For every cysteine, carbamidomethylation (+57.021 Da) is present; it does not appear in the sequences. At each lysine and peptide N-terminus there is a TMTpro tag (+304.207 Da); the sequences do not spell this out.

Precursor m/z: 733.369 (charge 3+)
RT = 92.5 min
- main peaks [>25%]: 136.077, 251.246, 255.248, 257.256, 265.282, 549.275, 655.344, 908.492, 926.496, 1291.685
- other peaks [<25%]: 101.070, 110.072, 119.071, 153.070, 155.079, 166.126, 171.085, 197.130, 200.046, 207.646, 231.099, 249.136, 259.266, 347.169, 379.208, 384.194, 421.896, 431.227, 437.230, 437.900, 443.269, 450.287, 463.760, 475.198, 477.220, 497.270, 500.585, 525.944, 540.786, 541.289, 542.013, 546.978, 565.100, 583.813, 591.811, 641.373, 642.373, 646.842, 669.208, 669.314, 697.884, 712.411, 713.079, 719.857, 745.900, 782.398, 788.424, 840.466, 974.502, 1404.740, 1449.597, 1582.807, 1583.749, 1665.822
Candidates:
- HAQPTSPGTQLCTVYYA, about even, 40%
Precursor neutral mass: 2197.085 Da
Interpreted peaks:
| m/z | ion |
|---|---|
| 101.070 | immonium Q |
| 110.072 | immonium H |
| 136.077 | immonium Y |
| 463.760 | b6^2+ |
| 497.270 | internal PGTQL |
| 540.786 | b8^2+ |
| 641.373 | b3 |
| 646.842 | b10-NH3^2+ |
| 655.344 | b10^2+ |
| 908.492 | b6-H2O |
| 926.496 | b6 |
| 1291.685 | b10-H2O |
| 1404.740 | b11-H2O |
| 1582.807 | b12 |
| 1665.822 | b13-H2O |

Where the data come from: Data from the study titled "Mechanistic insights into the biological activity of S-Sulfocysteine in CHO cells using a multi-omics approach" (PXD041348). The sample was prepared from Cricetulus griseus. Recorded for this sample: run type: fraction series; strain: CHO-K1 GS; material: cells; extract: tryptic peptides, high pH reversed-phase fraction; fraction: fraction 2. Protein cleavage by trypsin. Acquisition was done on timsTOF Pro.